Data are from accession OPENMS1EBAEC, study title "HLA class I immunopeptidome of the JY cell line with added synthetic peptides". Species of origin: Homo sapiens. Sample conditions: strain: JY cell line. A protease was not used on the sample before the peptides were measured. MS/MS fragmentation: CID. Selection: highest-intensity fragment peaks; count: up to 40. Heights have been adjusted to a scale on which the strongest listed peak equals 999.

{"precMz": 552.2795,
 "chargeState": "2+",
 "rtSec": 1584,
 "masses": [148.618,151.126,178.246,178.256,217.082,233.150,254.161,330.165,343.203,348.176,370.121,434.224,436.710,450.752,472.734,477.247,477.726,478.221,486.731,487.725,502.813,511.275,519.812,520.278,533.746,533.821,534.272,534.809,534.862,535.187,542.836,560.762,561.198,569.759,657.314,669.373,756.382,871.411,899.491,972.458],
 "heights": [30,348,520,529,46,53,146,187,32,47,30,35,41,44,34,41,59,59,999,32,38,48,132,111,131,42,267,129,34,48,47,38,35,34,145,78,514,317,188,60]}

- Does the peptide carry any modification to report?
  Yes, as follows: oxidation on M3.

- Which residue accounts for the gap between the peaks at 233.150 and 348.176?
  They sit 115.026 apart, and that matches aspartate (D) (residue mass 115.027).

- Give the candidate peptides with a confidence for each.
  RPM[Oxidation]QQVDTL
How sure: 99%

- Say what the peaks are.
  internal-DT	217.082
y2	233.150
b2	254.161
y3-18	330.165
y3	348.176
b8-18^2+	477.726
b8-17^2+	478.221
b8^2+	486.731
prec-64^2+	520.278
b5	657.314
b6	756.382
b7	871.411
b8	972.458

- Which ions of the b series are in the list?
  b2, b5, b6, b7 and b8.

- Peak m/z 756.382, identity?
  m/z 756.382 is labelled b6, which refers to the first 6 residues (RPMQQV), charge 1+.